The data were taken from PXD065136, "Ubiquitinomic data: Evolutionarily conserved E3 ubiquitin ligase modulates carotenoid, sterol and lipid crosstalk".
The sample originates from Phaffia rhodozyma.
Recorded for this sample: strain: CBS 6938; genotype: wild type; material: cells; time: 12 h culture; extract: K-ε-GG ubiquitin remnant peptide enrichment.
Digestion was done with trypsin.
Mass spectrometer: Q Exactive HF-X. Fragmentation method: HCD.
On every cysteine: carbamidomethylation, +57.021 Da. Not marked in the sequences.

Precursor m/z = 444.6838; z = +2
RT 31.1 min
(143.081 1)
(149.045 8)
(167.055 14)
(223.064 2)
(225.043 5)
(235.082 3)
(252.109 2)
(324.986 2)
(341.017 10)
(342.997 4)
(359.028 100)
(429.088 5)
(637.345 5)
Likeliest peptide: SMNDYMK (toss-up)
Observed mass: 887.353 Da
Fragment assignments: none made